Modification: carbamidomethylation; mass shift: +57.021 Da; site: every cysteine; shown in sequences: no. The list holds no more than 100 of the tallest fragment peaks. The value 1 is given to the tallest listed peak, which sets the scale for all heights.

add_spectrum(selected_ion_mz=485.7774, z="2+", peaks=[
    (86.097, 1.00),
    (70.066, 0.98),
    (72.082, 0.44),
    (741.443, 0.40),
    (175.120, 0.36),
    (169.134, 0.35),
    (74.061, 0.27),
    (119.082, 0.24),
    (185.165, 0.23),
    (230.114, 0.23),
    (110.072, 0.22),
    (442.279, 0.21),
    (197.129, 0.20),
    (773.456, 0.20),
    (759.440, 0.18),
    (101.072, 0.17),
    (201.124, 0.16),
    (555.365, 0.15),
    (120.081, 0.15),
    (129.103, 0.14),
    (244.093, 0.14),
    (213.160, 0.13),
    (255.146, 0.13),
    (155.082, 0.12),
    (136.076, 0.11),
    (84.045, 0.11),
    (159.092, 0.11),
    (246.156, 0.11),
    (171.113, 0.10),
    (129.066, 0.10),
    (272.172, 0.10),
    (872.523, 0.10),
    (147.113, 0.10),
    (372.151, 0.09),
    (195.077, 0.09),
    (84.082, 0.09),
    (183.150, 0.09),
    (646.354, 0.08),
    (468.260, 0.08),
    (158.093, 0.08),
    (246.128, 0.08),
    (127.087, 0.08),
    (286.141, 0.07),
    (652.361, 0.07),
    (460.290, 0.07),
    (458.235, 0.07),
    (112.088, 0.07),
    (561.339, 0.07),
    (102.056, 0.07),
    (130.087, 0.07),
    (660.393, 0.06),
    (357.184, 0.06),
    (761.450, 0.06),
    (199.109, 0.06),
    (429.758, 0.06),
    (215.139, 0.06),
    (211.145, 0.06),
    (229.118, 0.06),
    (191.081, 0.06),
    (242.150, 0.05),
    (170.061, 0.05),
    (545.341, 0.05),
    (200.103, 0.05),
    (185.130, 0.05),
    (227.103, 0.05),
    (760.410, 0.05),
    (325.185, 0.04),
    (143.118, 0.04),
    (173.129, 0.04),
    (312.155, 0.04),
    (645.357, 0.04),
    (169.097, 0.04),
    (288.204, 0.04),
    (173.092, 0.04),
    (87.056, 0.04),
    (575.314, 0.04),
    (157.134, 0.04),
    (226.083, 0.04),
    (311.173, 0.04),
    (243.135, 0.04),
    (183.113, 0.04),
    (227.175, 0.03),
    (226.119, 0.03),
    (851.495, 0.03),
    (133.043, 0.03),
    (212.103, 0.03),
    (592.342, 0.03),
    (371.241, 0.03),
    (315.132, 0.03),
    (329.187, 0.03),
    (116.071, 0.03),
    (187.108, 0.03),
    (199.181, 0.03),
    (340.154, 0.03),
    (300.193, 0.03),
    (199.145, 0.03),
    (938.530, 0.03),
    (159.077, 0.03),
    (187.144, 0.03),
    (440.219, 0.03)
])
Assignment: TQWLGLPR
Confidence: 98%
Modified residues: none | Calculated monoisotopic mass: 969.5396 Da | Error: +0.7 ppm | Source protein: Zeta-carotene-forming phytoene desaturase (carA2, A0ABY3YWC2) | Residues: 139-146 | Taxon: Streptomyces rimosus | Observed mass: 969.540 Da | Order taken from the database: T1-Q2, G5-L6
Peaks accounted for: 175.120: y1; 272.172: y2; 442.279: y4; 555.365: y5; 741.443: y6; 230.114: b2; 158.093: y1-17; 255.146: y2-17; 212.103: b2-18; 74.061: a1; 70.066: imm(P); 84.045: imm(Q-17); 86.097: imm(L/I); 101.072: imm(Q); 112.088: imm(R-17); 159.092: imm(W)

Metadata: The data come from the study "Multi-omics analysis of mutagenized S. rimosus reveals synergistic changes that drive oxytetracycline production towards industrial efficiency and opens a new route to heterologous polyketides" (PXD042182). Organism of origin: Streptomyces rimosus subsp. rimosus. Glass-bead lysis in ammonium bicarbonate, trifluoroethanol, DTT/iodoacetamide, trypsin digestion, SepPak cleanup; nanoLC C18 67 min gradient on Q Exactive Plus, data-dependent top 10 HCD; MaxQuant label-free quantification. Recorded for this sample: material: cells. enzyme=trypsin. The software merged each recognised isotope cluster into one peak at charge 1.